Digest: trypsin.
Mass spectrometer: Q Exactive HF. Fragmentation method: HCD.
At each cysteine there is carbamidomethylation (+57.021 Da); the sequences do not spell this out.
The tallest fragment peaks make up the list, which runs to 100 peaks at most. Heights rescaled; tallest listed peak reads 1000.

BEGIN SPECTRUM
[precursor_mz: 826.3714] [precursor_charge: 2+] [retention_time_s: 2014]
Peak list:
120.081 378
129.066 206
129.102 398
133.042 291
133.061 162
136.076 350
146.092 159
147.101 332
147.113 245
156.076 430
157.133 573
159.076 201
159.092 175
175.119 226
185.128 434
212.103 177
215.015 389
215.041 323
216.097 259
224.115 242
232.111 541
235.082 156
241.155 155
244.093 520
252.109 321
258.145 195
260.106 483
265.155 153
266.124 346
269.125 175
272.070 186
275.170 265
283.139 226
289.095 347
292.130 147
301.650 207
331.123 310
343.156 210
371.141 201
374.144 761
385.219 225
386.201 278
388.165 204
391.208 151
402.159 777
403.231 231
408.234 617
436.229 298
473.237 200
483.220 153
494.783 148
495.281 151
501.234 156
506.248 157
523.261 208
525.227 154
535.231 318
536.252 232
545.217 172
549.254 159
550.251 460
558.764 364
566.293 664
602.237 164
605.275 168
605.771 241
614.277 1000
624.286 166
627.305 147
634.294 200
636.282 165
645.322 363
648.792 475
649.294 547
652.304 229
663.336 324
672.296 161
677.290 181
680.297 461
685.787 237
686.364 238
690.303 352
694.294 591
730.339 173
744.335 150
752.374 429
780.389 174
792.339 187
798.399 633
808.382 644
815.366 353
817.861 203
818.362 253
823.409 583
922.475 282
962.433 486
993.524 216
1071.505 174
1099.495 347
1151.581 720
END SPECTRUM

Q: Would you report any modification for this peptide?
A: No.

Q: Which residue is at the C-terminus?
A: It is phenylalanine (F).

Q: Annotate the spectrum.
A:
- b10²⁺, 614.28
- a4, 408.23
- b11²⁺, 694.29
- a2, 157.13
- b8, 962.43
- b9²⁺, 550.25
- b2, 185.13
- immonium F, 120.08
- b7, 815.37
- y5, 690.30
- immonium Y, 136.08
- b9, 1099.50
- y4-H2O, 535.23
- b4, 436.23
- immonium C(cam), 133.04
- parent-NH3²⁺ M+1, 818.36
- b10-NH3²⁺, 605.77
- b11-NH3²⁺, 685.79
- b6, 652.30
- b5, 523.26
- int QCV, 388.17
- parent-NH3²⁺, 817.86
- b6-H2O, 634.29
- y10²⁺, 677.29
- a9, 1071.51
- b10-H2O²⁺, 605.28
- y2, 265.16

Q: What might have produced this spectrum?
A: ALNHSEYFHQCVF
Conf.: 99%
Other contenders: n/a